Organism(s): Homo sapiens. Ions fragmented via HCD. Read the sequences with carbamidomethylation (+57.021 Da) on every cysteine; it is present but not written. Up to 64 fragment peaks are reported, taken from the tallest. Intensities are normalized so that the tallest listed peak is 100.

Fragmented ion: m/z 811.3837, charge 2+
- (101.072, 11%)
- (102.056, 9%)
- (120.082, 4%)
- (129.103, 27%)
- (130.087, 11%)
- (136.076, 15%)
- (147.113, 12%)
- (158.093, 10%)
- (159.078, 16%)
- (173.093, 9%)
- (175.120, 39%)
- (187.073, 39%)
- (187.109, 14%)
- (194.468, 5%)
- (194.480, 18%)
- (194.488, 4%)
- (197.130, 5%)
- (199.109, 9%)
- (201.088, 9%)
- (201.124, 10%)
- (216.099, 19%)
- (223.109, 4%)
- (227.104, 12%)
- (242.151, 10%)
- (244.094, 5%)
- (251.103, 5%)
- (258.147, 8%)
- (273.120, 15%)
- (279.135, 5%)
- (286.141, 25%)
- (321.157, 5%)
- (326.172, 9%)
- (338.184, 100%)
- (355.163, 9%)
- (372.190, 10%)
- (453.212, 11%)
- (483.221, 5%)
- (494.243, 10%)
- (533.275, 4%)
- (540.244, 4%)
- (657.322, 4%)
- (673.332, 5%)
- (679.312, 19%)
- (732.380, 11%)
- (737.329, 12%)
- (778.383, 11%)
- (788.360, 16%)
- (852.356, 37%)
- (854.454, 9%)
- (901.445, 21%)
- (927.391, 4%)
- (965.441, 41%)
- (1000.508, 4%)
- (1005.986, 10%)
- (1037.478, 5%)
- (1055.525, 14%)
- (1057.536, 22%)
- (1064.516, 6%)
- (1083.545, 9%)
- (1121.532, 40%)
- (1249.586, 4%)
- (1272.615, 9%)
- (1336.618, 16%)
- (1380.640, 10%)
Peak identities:
175.120  y1
494.243  y4
737.329  y6
852.356  y7
965.441  y8
483.221  y8^2
1064.516  y9
1121.532  y10
1249.586  y11
1336.618  y12
187.073  b2
286.141  b3
657.322  b7
158.093  y1-17
673.332  y6-64
788.360  y7-64
901.445  y8-64
1000.508  y9-64
1057.536  y10-64
355.163  b4-18
540.244  b6-18
159.078  a2
258.147  a3
273.120  internal SQG
372.190  internal VSQG
101.072  imm(Q)
Ranked matches:
1. DAVSQGVIDQDM(ox)ATR [near certain, 99%]
Elemental formula: C64H108N20O27S; Error: +7.1 ppm; Explained intensity: 48%; Cleavages seen: 10 of 14; From protein: Desmoplakin (DSP, P15924); Position in protein: 2673-2687; Species: Homo sapiens; Order taken from the database: D1-A2, Q10-D11, M12-T14